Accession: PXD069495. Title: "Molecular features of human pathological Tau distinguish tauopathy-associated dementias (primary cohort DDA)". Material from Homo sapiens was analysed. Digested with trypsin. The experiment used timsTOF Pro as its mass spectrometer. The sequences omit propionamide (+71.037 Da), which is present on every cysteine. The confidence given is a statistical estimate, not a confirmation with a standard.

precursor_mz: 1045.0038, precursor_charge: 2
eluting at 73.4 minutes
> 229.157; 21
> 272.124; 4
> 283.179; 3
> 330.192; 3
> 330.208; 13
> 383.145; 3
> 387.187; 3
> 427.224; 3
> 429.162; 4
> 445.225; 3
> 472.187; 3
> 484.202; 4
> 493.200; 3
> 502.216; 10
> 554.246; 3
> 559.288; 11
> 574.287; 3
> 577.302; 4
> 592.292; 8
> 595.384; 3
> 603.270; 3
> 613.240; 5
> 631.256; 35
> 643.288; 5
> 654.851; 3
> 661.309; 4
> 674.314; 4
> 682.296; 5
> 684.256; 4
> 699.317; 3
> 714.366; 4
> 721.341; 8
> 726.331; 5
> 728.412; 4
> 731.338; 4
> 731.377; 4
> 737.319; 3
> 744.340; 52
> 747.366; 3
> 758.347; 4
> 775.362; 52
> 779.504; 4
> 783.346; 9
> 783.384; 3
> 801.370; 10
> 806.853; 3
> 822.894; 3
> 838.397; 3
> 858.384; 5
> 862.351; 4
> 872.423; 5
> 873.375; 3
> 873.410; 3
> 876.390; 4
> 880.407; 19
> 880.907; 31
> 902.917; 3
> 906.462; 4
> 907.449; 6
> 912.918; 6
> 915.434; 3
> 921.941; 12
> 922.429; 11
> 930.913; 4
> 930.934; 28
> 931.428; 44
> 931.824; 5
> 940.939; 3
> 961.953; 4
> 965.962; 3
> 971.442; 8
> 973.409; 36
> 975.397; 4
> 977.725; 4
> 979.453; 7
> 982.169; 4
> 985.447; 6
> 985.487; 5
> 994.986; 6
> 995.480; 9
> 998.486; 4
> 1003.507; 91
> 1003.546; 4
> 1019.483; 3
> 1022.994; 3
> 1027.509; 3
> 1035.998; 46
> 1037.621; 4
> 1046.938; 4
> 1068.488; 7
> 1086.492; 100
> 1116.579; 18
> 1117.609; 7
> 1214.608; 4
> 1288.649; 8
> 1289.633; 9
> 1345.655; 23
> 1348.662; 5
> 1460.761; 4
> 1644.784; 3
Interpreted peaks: y2 (229.157); y3 (330.208); y4 (445.225); y5 (592.292); y6 (721.341); y8 (906.462); y9 (1003.507); y10 (1116.579); y12 (1288.649); y13 (1345.655); b5 (502.216); b6 (631.256); b7 (744.340); b8 (801.370); b9 (858.384); b10 (973.409); b11 (1086.492); b16 (1644.784); b16^2 (822.894); b17^2 (880.407); b18^2 (930.934); b19^2 (979.453); y4-H2O (427.224); y5-H2O (574.287); y9-H2O (985.487); y11-NH3 (1214.608); b5-H2O (484.202); b6-H2O (613.240); b7-H2O (726.331); b8-H2O (783.346); b11-H2O (1068.488); b18-H2O^2 (921.941); b18-NH3^2 (922.429); precursor-H2O^2 (1035.998); internal PSS (272.124); internal PGK (283.179); internal PGKEF (559.288); internal PGKEFD (674.314); b17^2 13C (880.907); b18^2 13C (931.428)
Potential peptides:
1. TPSSEELGGDIPGKEFDTPL - 0.98
Mods: none
Formula: C91H141N21O35
Monoisotopic mass: 2087.9899 Da
From protein: 1-phosphatidylinositol 4,5-bisphosphate phosphodiesterase beta-1 (PLCB1, Q9NQ66)
Position in protein: 1197-1216
Order not shown by the fragments: T1-E5, G13-K14